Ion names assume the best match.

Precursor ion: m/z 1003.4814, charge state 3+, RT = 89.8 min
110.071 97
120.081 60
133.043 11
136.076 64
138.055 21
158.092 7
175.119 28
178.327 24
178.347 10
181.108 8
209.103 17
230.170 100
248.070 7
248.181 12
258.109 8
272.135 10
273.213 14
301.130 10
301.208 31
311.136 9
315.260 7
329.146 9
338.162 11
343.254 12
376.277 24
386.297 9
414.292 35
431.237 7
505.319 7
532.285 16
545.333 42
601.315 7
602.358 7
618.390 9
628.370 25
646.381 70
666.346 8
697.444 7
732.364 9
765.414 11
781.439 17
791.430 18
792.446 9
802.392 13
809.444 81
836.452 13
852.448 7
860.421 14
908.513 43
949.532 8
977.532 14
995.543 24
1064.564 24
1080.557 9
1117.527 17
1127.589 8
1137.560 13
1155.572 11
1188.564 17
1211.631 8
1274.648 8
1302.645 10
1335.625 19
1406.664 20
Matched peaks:
- y1, 175.119
- y4, 431.237
- y5, 532.285
- y7, 732.364
- y8, 860.421
- y11, 1117.527
- y12, 1188.564
- y13, 1335.625
- y14, 1406.664
- b1, 301.208
- b2, 414.292
- b3, 545.333
- b4, 646.381
- b5, 809.444
- b6, 908.513
- b7, 995.543
- b8, 1155.572
- b9, 1302.645
- y1-NH3, 158.092
- y2-NH3, 272.135
- b4-H2O, 628.370
- b5-H2O, 791.430
- b7-H2O, 977.532
- b8-H2O, 1137.560
- a1, 273.213
- a2, 386.297
- a4, 618.390
- a9, 1274.648
- internal HA-CO, 181.108
- internal HA, 209.103
- internal SC[Carbamidomethyl], 248.070
- internal EQ, 258.109
- internal YH, 301.130
- internal AEQ-H2O, 311.136
- internal AEQ, 329.146
- immonium H, 110.071
- immonium F, 120.081
- immonium C(cam), 133.043
- immonium Y, 136.076
- cleaved tag, 230.170
Peptide matches:
  [TMT6plex]-AIMTYVSC[Carbamidomethyl]FYHAFAGAEQAETAANR, 99%
Modified residues: a TMT 6/10/11-plex tag on the N-terminus and carbamidomethylation on C8 | Monoisotopic mass: 3007.4160 Da | Mass error: +2.1 ppm | Share of listed intensity explained: 78% | Cleavages seen: 18 of 24 | Stretches of unproven order: Y10-H11, G15-E17, A19-E20, A22-N24

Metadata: Biological source: Homo sapiens. Conditions of this sample: material: lower extremity artery. Protease used: trypsin. MS/MS on TripleTOF 5600, fragmentation by HCD.